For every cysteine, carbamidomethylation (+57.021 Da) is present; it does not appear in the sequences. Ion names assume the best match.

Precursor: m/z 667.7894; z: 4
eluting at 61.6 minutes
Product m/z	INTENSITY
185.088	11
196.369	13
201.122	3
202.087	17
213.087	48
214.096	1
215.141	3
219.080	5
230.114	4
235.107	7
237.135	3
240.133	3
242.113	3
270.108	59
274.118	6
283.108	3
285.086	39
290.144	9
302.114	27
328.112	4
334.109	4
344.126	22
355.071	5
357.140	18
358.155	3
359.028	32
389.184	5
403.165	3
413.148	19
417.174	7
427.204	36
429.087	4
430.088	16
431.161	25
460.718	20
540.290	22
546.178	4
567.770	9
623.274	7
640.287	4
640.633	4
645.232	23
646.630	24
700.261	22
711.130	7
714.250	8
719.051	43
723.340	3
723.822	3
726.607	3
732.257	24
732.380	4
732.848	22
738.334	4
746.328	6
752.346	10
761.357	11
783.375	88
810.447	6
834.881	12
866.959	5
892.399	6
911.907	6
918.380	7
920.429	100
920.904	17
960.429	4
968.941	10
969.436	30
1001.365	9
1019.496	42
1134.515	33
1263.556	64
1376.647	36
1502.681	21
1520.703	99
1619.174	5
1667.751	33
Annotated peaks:
201.122  internal SL
213.087  internal DP
219.080  internal MS
237.135  internal VH
242.113  internal SPG
270.108  internal PGD
274.118  a2
290.144  y2
302.114  b2
328.112  internal DPN[+0.9840]
344.126  internal PN[+0.9840]M
357.140  internal SPGD
417.174  internal PGDF
427.204  y3
431.161  internal PN[+0.9840]MS
460.718  y7^2+
540.290  y4
567.770  y9^2+
623.274  y10-18^2+
645.232  b5
714.250  b6-18
723.340  y12-18^2+
723.822  y12-17^2+
732.257  b6
752.346  y13-17^2+
783.375  y6
911.907  y16-17^2+
920.429  y7
960.429  y17-17^2+
968.941  y17^2+
1001.365  b9
1019.496  y8
1134.515  y9
1263.556  y10
1376.647  y11
1502.681  y13-18
1520.703  y13
1667.751  y14
Suggested sequence: WDPN[+0.9840]MSPGDFGSLEDVHNEIHDR, 80%

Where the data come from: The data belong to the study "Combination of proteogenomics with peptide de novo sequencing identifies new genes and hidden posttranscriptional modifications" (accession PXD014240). The sample comes from Sordaria macrospora. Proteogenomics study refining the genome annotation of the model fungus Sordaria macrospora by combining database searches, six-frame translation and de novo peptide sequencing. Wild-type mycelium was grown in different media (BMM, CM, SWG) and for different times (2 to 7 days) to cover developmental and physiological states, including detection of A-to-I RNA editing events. Peptides were produced with trypsin as the protease.